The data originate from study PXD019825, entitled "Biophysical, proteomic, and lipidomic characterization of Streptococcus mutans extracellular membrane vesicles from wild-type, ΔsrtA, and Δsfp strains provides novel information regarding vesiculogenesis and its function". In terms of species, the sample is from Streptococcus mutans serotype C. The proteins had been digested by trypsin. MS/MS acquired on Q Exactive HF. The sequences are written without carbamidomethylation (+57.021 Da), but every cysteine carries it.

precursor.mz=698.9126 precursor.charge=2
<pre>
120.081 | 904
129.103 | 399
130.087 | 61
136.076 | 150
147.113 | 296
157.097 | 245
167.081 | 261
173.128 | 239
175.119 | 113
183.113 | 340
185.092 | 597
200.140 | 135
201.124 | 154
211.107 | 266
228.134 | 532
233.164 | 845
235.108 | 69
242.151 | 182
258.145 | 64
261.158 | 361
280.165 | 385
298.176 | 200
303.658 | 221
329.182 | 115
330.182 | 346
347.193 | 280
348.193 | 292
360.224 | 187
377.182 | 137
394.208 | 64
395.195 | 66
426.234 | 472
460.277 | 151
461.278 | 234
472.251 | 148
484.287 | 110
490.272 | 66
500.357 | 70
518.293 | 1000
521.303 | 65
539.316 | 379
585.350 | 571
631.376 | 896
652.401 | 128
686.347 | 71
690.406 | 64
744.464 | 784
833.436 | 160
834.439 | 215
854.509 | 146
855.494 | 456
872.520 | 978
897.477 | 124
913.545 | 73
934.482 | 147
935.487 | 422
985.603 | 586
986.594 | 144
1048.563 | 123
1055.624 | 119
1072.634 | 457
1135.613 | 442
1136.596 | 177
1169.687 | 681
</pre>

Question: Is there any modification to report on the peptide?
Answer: No modifications to list.

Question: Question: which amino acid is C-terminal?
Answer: Lysine, symbol K.

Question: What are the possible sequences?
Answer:
* LNPSIQIIGTGGVK [0.99]

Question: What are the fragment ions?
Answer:
* 129.10 = y1-H2O
* 130.09 = y1-NH3
* 147.11 = y1
* 157.10 = internal-GV
* 167.08 = internal-PS-H2O
* 173.13 = internal-SI-CO
* 183.11 = internal-SI-H2O
* 185.09 = internal-PS
* 200.14 = a2
* 201.12 = internal-SI
* 211.11 = b2-NH3
* 228.13 = b2
* 242.15 = internal-IQ
* 280.17 = internal-PSI-H2O
* 298.18 = internal-PSI
* 329.18 = internal-SIQ
* 360.22 = y4
* 394.21 = b4-H2O
* 395.20 = b4-NH3
* 426.23 = internal-PSIQ
* 518.29 = y6
* 539.32 = internal-PSIQI
* 585.35 = y12^2
* 631.38 = y7
* 652.40 = internal-PSIQII
* 744.46 = y8
* 854.51 = y9-H2O
* 855.49 = y9-NH3
* 872.52 = y9
* 985.60 = y10
* 1072.63 = y11
* 1169.69 = y12
Probably co-isolated: LFSLTSNTAIAEK, 2+, precursor 697.88. Ions: b2 261.16, y3 347.19, b3 348.19, y4 460.28, b4 461.28, y8 833.44, y9 934.48, b9 935.49, b10 1048.56